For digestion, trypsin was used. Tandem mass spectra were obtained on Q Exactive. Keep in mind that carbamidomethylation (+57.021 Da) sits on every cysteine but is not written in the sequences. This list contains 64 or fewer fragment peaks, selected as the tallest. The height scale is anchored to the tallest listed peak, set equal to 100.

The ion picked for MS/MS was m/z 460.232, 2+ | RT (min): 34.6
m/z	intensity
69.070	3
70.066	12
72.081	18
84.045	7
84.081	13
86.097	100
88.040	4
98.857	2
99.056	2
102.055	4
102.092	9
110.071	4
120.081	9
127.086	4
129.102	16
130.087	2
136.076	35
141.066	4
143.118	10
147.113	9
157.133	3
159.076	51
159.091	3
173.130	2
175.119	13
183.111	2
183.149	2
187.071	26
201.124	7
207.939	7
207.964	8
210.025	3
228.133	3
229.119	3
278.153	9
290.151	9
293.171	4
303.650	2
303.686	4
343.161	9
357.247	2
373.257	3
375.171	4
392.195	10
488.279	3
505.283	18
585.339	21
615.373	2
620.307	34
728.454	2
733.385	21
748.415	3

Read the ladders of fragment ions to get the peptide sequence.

Precursor: m/z 460.232; charge: 2+; neutral mass: 918.449 Da.

y ions in order from the C-terminus, measured from water plus a proton (19.018):
y1 147.113: +128.095 = K
y2 278.153: +131.040 = M
y3 392.195: +114.042 = N
y4 505.283: +113.088 = L/I
y5 620.307: +115.024 = D
y6 733.385: +113.078 = L/I
How far from the last y ion to MH+? 186.07 = tentatively W, or A + D, or E + G, order unknown

What the steps support is (186.07 Da)LDLNMK; they leave the rest open. Read L as L or I.

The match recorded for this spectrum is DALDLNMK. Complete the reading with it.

- DA: calculated 186.064, observed 186.07
Total: 918.448 Da calculated, 918.449 Da from the precursor.

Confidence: 99%
Fragment assignments:
84.081  immonium K-NH3
86.097  immonium L/I
88.040  a1
129.102  y1-H2O
130.087  y1-NH3
147.113  y1
159.076  a2
187.071  b2
201.124  internal LD-CO
228.133  internal LN
229.119  internal LD
278.153  y2
343.161  internal DLN
375.171  y3-NH3
392.195  y3
505.283  y4
620.307  y5
733.385  y6